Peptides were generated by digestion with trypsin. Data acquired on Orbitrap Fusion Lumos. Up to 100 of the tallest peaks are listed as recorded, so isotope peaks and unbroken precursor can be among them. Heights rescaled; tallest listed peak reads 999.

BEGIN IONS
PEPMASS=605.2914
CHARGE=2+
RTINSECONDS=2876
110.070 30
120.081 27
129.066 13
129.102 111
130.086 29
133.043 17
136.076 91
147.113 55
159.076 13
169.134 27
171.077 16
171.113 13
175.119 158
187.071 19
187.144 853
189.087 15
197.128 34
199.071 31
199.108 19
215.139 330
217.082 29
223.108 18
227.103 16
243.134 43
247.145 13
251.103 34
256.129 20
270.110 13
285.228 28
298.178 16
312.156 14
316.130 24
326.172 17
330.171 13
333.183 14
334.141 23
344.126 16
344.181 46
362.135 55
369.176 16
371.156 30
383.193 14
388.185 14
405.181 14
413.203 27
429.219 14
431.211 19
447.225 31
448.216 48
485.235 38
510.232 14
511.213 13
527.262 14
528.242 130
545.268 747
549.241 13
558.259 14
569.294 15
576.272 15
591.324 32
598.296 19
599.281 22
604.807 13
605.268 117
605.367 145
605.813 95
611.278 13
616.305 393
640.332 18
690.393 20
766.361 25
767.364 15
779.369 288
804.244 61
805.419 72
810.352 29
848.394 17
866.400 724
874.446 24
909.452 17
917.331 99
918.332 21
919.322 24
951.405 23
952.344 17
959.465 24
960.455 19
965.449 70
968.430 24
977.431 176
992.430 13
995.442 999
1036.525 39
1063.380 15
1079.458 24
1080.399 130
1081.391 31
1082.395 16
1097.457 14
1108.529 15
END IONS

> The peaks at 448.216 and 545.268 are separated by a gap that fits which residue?
A gap of 97.052 fits proline (P), residue mass 97.053.

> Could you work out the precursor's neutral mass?
The calculation (m/z − 1.00728) × 2 returns 1208.568 Da.

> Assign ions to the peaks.
995.442 -> y_9+, 187.144 -> a_2+, 545.268 -> y_5+, 866.400 -> y_8+, 616.305 -> y_6+, 215.139 -> b_2+, 779.369 -> y_7+, 977.431 -> y_9-H2O+, 175.119 -> y_1+, 528.242 -> y_5-NH3+, 136.076 -> immonium Y, 448.216 -> y_4+, 344.181 -> b_3+, 243.134 -> int. LE, 251.103 -> int. SY, 197.128 -> b_2-H2O+, 199.071 -> int. ES-H2O, 371.156 -> int. PGTD, 217.082 -> int. ES, 413.203 -> b_4-H2O+, 599.281 -> y_6-NH3+, 256.129 -> int. PGT, 598.296 -> y_6-H2O+, 431.211 -> b_4+, 223.108 -> int. SY-CO, 848.394 -> y_8-H2O+, 326.172 -> b_3-H2O+, 189.087 -> int. ES-CO, 576.272 -> b_5-H2O+, 1108.529 -> y_10+, 527.262 -> y_5-H2O+, 159.076 -> int. GT

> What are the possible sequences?
1) TLESYAPGTDR (very high)
Further peaks fit a co-eluting peptide: RYTGIVDC[Carbamidomethyl]VK (2+, m/z 605.82): 147.113 -> y_1+, 591.324 -> b_5+, 690.393 -> b_6+, 805.419 -> b_7+, 965.449 -> b_8+